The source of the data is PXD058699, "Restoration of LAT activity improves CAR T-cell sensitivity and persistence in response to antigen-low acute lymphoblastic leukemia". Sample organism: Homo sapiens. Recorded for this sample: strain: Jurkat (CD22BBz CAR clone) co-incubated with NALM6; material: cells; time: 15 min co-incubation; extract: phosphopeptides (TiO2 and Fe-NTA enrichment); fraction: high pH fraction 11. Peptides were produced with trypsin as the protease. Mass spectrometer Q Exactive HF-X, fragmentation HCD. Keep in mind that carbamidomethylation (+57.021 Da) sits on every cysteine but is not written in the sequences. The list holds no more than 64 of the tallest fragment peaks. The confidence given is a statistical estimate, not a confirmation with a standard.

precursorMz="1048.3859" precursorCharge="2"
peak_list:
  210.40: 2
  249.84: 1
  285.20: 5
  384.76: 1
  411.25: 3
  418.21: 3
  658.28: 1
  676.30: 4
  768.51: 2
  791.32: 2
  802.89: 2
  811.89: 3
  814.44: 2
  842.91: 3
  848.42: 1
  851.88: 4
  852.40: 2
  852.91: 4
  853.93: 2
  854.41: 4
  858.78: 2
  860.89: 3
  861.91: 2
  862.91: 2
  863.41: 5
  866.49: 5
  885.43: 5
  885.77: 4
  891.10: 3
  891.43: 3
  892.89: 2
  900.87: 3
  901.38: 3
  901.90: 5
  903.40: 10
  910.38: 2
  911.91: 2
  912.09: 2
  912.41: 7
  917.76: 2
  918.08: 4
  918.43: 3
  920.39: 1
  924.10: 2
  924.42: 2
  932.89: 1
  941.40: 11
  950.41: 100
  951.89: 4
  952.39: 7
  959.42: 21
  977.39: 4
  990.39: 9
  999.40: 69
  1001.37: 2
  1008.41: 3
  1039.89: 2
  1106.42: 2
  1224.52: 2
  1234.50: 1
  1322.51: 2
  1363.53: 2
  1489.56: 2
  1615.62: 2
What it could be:
1. RKGS(ph)GS(ph)EQEGEDEEGGER - 99%
Elemental formula: C73H120N26O42P2 | Monoisotopic mass: 2094.7529 Da | Mass error: +2.1 ppm | Explained intensity: 27% | Neutral mass: 2094.757 Da
Ion assignments:
999.40 → prec-H3PO4(2+)
285.20 → b2
977.39 → y9
676.30 → y6
411.25 → b4-H3PO4
418.21 → y4
1363.53 → y12
1106.42 → y10
791.32 → y7
1039.89 → prec-NH3(2+)
1489.56 → y14-H3PO4
1322.51 → b12-H3PO4
658.28 → y6-H2O
1234.50 → y11